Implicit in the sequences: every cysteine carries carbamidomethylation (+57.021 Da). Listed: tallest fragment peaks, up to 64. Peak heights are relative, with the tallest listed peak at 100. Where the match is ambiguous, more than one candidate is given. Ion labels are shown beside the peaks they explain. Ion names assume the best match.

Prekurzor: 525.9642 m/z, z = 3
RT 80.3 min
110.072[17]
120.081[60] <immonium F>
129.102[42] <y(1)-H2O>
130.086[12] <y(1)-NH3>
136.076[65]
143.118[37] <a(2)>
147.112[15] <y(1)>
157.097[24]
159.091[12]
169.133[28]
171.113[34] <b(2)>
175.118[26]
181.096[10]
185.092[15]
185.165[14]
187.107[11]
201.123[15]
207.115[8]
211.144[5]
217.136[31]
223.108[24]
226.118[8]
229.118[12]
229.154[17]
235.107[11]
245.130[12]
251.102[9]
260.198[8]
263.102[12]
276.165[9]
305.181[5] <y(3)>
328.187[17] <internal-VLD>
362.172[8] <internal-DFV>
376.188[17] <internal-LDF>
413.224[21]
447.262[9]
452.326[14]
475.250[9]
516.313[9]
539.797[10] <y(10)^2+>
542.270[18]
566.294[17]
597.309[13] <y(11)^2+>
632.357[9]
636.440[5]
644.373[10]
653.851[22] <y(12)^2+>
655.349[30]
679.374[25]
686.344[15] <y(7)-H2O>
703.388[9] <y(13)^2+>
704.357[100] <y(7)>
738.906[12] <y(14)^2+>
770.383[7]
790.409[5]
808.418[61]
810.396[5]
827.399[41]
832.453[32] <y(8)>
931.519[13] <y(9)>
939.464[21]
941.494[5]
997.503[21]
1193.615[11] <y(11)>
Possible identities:
1) VAVLDFVKPSSQGTK: 0.99
Mods: none; Formula: C71H118N18O22; Calculated mass: 1574.8668 Da; Mass error: +2.5 ppm; Share of listed intensity explained: 39%; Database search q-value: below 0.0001; Order taken from the database: P9-Q12, G13-T14
Probable second peptide in the scan: LMELYVER [z=2] - 175.12 (y(1)), 245.13 (b(2)), 566.29 (y(4)), 679.37 (y(5)), 808.42 (y(6)), 939.46 (y(7))

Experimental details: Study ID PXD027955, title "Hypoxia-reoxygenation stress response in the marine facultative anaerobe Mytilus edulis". The sample is from Mytilus edulis. Sample details: material: digestive gland mitochondria; extract: phosphoprotein enrichment; treatment: normoxic control. Proteins were proteolysed with trypsin. Analysis was carried out on Q Exactive.